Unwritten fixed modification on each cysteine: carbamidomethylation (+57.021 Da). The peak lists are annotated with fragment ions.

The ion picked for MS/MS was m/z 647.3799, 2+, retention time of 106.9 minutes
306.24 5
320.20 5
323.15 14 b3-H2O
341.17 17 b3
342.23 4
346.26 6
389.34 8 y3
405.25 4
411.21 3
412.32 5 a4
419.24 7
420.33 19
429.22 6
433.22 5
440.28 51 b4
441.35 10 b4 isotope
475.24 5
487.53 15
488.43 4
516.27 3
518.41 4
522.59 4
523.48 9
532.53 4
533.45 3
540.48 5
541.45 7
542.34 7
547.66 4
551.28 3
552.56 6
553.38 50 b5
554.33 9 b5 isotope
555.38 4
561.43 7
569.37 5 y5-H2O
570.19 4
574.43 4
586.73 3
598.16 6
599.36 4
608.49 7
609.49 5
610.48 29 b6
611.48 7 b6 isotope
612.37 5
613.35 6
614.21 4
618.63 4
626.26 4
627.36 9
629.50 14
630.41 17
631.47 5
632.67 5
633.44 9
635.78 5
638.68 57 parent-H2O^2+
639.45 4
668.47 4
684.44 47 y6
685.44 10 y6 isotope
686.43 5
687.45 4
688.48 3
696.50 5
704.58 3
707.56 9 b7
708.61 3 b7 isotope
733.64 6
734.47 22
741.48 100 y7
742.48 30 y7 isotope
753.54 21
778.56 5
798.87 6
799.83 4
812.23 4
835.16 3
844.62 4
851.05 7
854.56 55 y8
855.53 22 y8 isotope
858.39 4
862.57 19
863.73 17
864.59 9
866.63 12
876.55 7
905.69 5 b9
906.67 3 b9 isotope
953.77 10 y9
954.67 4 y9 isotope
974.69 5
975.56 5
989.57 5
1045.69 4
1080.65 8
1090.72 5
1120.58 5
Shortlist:
1) (+26)-VSQVLGPVVDVR | 0.85
Calculated mass: 1292.7452 Da
Error: +0.0 ppm
Backbone bonds with an ion: 6 of 11
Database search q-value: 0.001
Taxon: Bacillus subtilis
Precursor neutral mass: 1292.745 Da

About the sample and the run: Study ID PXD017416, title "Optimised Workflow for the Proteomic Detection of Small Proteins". Sample species: Bacillus subtilis subsp. subtilis str. 168. Sample details: strain: 168 trp+; material: cells; extract: trypsin digest; method: LTQ Orbitrap Elite, CID. Enzymatic digestion was performed using trypsin. Spectra were acquired by CID fragmentation. The fragment scans are low resolution (about ±0.5 m/z).